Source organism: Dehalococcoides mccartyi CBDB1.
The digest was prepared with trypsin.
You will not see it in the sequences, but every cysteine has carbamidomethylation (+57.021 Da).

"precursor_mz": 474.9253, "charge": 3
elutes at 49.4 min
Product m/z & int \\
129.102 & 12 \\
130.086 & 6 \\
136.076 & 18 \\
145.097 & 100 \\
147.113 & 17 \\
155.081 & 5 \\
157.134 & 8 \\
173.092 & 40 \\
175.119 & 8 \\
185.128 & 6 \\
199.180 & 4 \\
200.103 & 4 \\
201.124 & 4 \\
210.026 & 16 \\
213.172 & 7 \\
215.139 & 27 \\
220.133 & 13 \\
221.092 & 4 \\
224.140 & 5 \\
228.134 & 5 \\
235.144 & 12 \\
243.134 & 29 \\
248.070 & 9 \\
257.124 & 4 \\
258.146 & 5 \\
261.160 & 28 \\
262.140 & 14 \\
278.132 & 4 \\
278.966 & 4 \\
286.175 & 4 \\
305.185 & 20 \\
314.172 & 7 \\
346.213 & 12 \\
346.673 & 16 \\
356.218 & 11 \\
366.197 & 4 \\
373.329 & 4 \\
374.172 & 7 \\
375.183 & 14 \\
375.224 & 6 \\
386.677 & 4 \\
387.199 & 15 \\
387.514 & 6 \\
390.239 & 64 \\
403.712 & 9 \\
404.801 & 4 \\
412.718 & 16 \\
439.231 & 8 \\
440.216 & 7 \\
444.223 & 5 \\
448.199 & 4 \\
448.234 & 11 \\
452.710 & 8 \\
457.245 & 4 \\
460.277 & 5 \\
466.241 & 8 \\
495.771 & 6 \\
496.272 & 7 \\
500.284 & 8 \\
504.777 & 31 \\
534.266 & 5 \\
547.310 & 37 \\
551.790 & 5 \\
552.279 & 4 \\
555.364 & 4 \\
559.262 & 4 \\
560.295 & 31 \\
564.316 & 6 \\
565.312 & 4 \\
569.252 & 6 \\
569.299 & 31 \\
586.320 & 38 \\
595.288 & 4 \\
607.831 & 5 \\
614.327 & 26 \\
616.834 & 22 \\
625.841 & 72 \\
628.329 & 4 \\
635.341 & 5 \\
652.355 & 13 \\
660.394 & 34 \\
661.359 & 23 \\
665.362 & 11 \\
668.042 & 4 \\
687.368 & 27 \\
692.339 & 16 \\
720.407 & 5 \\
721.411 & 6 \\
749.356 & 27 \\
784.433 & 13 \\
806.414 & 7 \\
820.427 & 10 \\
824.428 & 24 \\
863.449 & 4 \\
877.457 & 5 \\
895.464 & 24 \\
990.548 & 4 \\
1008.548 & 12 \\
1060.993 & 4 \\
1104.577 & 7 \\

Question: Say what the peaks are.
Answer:
- y1-H2O, 129.102
- y1-NH3, 130.086
- a2, 145.097
- y1, 147.113
- b2-H2O, 155.081
- internal-AL-CO, 157.134
- b2, 173.092
- internal-AL, 185.128
- internal-LE-CO, 215.139
- internal-NL, 228.134
- internal-LE, 243.134
- y2, 262.140
- b3, 286.175
- internal-ALE, 314.172
- internal-LEL, 356.218
- y3, 375.224
- y7-H2O^2, 403.712
- y7^2, 412.718
- y8-H2O^2, 439.231
- internal-PNLD, 440.216
- y8^2, 448.234
- y9-H2O^2, 495.771
- y9-H2O^2 13C, 496.272
- y9^2, 504.777
- y10-H2O^2, 560.295
- y10^2, 569.299
- y5, 586.320
- y11-H2O^2, 616.834
- y11^2, 625.841
- y12-H2O^2, 652.355
- y12^2, 661.359
- y6, 687.368
- y7-H2O, 806.414
- y7, 824.428
- y8-H2O, 877.457
- y8, 895.464
- y9, 1008.548

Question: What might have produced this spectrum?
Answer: TALELAHTPNLDK
ID confidence: almost certain
Not ruled out: none close

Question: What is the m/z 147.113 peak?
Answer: m/z: 147.113 | Ion: y1 | Description: the last residue (K), charge 1+